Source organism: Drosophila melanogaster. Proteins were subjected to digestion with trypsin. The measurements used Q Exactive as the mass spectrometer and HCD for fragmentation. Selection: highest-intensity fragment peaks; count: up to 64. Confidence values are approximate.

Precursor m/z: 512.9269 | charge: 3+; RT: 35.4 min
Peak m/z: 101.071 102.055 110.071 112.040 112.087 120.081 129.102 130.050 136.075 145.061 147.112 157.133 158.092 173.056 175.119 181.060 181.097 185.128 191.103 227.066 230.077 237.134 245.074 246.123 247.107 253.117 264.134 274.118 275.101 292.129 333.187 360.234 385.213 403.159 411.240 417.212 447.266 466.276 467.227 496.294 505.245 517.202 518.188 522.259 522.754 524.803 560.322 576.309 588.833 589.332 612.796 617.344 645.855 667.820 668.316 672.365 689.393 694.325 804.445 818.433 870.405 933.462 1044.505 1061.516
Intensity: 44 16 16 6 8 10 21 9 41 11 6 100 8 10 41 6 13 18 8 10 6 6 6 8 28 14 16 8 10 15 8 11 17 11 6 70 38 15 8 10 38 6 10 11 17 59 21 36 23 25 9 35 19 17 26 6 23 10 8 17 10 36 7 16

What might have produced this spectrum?
AIQYQDELESGKR - very high, 99%

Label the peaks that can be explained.
a2+ (157.13), imm(Q) (101.07), imm(Y) (136.08), y1+ (175.12), y4+ (447.27), y8+ (933.46), y5+ (576.31), y11-NH3++ (668.32), y6+ (689.39), b2+ (185.13), y7+ (818.43), y9-NH3++ (522.75), y11-H2O++ (667.82), y9+ (1061.52), imm(E) (102.06), internal QY-CO (264.13), internal QY (292.13), y9-H2O++ (522.26), internal SG (145.06), y3+ (360.23), y10++ (612.80), y1-NH3+ (158.09), imm(R-NH3) (112.09), y6-NH3+ (672.37)

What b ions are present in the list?
b2.

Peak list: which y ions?
y1, y3, y4, y5, y6, y7, y8, y9 and y10.

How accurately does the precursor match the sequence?
Expected m/z 512.9266; deviation +0.6 ppm.

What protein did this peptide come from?
LD23810p (CG9346, Q7K0X5), residues 794 to 806.